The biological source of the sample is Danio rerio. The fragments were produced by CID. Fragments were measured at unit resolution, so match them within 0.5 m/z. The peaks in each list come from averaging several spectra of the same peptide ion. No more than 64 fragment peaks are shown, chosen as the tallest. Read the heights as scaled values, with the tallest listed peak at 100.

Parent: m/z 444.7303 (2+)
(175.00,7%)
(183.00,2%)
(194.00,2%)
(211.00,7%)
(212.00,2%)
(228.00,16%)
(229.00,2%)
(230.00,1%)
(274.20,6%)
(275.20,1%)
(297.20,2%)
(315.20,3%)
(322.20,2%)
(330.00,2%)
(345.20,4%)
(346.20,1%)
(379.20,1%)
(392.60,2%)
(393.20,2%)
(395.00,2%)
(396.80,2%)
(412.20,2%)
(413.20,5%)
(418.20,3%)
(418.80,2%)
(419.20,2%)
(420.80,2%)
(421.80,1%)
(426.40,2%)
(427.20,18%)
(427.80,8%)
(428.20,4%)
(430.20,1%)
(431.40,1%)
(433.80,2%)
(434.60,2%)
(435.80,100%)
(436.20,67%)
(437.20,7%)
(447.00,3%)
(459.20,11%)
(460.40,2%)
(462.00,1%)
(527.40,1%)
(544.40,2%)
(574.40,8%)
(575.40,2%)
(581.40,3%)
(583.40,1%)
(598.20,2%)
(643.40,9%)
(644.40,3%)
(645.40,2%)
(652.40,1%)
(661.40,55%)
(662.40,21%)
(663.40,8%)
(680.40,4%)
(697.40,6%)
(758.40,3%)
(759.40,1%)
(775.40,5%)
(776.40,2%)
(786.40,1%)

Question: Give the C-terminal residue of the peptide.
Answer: It is arginine (R).

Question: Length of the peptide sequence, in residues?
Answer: 8 amino acid residues.

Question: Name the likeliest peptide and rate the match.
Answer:
1. LNSDNAVR, 99%

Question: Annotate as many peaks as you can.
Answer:
175.00 → y1
274.20 → y2
345.20 → y3
459.20 → y4
574.40 → y5
661.40 → y6
775.40 → y7
228.00 → b2
315.20 → b3
643.40 → y6-H2O
758.40 → y7-NH3
211.00 → b2-NH3
413.20 → b4-NH3
697.40 → b7-NH3
435.80 → precursor-H2O^2+
460.40 → y4 13C
575.40 → y5 13C
662.40 → y6 13C
759.40 → y7-NH3 13C
776.40 → y7 13C

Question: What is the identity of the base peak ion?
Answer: Peak m/z 435.80 -> precursor-H2O^2+: the whole peptide after loss of water.

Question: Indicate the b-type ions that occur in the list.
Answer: b2 and b3.

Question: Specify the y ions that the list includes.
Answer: y1, y2, y3, y4, y5, y6 and y7.

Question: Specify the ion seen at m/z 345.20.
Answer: m/z 345.20 = y3; the last 3 residues (AVR), charge 1+.